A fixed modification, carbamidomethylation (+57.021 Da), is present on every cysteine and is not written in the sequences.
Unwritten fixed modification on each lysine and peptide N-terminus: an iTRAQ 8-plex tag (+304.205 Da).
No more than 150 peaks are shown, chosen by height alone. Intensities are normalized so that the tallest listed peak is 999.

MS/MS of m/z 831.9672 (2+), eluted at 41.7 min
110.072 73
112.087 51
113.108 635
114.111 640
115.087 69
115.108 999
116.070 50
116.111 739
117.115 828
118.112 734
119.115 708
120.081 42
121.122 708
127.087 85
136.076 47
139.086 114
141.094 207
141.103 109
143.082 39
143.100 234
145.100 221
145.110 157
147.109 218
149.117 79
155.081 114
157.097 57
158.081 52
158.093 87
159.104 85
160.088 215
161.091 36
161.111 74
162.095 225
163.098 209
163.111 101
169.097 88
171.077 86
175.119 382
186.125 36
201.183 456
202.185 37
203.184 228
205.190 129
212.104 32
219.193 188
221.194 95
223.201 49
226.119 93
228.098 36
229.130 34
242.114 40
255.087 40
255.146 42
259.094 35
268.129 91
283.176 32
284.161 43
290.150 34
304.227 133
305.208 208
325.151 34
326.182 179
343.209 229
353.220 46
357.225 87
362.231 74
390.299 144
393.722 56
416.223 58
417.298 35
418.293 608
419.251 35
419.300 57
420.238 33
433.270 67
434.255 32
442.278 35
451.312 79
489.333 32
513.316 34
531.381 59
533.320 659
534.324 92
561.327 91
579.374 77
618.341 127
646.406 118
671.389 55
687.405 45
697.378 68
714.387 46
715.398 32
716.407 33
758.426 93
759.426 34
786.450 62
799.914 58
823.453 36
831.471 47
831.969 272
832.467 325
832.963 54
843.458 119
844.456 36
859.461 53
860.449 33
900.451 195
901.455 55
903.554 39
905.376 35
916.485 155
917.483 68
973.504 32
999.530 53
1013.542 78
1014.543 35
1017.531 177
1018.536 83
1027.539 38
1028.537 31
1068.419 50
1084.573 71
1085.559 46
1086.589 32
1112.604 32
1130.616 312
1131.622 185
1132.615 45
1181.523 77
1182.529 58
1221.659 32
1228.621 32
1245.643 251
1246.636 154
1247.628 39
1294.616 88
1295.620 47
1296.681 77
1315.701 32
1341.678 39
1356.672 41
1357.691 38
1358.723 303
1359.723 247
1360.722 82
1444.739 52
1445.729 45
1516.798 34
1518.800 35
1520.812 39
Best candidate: LDLTGTSGTAVPAR, 0.99
Matched intensity: 56%
Backbone bonds with an ion: 11 of 13
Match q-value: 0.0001
Protein: Heat shock 70 kDa protein 12A (HSPA12A, O43301)
Organism: Homo sapiens
Precursor neutral mass: 1661.920 Da
Matched peaks: 115.11 reporter ion, 117.12 reporter ion, 116.11 reporter ion, 118.11 reporter ion, 119.12 reporter ion, 121.12 reporter ion, 533.32 b(2), 114.11 reporter ion, 113.11 reporter ion, 418.29 b(1), 175.12 y(1), 832.47 prec(2+) isotope, 1130.62 y(12), 831.97 prec(2+), 1245.64 y(13), 343.21 y(3), 1131.62 y(12) isotope, 326.18 y(3)-NH3, 1017.53 y(11), 916.49 y(10), 1246.64 y(13) isotope, 390.30 a(1), 646.41 b(3), 758.43 y(8), 534.32 b(2) isotope, 158.09 y(1)-NH3, 1018.54 y(11) isotope, 917.48 y(10) isotope, 419.30 b(1) isotope, 671.39 y(7), 832.96 prec(2+) 2nd isotope, 999.53 y(11)-H2O, 859.46 y(9), 112.09 immonium R-NH3, 1132.62 y(12) 2nd isotope, 1247.63 y(13) 2nd isotope, 823.45 prec-NH3(2+), 442.28 y(4), 513.32 y(5), 759.43 y(8) isotope, 229.13 y(2)-NH3, 1221.66 b(10), 1112.60 y(12)-H2O, 1228.62 y(13)-NH3

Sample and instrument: Species of origin: Homo sapiens. Sample details: material: uterosacral ligament connective tissue. The protease here was trypsin. The mass spectrometer was Q Exactive.